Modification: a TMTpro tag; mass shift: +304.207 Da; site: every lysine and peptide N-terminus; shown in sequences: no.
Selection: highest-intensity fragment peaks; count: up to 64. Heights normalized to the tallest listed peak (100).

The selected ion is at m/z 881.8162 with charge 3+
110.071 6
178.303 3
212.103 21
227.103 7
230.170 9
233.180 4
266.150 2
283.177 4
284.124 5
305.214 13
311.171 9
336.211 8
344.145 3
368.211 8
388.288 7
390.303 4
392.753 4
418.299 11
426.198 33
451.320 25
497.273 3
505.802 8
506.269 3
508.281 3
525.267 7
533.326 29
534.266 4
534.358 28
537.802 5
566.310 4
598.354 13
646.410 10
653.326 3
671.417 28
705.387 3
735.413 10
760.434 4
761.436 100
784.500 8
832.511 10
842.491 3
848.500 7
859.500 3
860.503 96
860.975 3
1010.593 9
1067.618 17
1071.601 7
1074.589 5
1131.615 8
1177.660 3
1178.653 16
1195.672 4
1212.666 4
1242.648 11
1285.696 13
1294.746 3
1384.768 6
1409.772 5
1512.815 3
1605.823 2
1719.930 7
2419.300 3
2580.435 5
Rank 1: LDIDVPNVDVQGPELHM[Oxidation]K
Confidence in the match: 0.99
Runners-up: none found
Monoisotopic mass: 2642.4235 Da | Error: +1.2 ppm | Explained intensity: 87% | Bond coverage: 14 of 17 | From protein: AHNAK nucleoprotein (Ahnak, E9Q616) | Position in protein: 858-875 | Neutral mass: 2642.427 Da | Stretches of unproven order: P6-N7, V8-D9, P13-E14
Fragment matches:
110.071 6 imm(H)
178.303 3 ?
212.103 21 internal PN
227.103 7 internal PE
230.170 9 ?
233.180 4 ?
266.150 2 ?
283.177 4 ?
284.124 5 internal GPE
305.214 13 whole tag
311.171 9 internal VPN
336.211 8 y3-CH4SO++
344.145 3 internal DID
368.211 8 y3++
388.288 7 ?
390.303 4 a1+
392.753 4 ?
418.299 11 b1+
426.198 33 internal DVPN
451.320 25 y1+
497.273 3 ?
505.802 8 y6-CH4SO++
506.269 3 ?
508.281 3 ?
525.267 7 internal PNVDV
533.326 29 b2+
534.266 4 ?
534.358 28 y2-CH4SO+
537.802 5 y6++
566.310 4 y7++
598.354 13 y2+
646.410 10 b3+
653.326 3 internal PNVDVQ
671.417 28 y3-CH4SO+
705.387 3 ?
735.413 10 y3+
760.434 4 ?
761.436 100 b4+
784.500 8 y4-CH4SO+
832.511 10 a5+
842.491 3 b5-H2O+
848.500 7 y4+
859.500 3 ?
860.503 96 b5+
860.975 3 ?
1010.593 9 y6-CH4SO+
1067.618 17 y7-CH4SO+
1071.601 7 b7+
1074.589 5 y6+
1131.615 8 y7+
1177.660 3 ?
1178.653 16 ?
1195.672 4 y8-CH4SO+
1212.666 4 ?
1242.648 11 y8-NH3+
1285.696 13 b9+
1294.746 3 y9-CH4SO+
1384.768 6 b10+
1409.772 5 y10-CH4SO+
1512.815 3 b11+
1605.823 2 ?
1719.930 7 y13-CH4SO+
2419.300 3 ?
2580.435 5 ?

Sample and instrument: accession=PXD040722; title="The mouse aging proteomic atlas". Sample source (organism): Mus musculus. Digested with trypsin. Run on Orbitrap Fusion Lumos.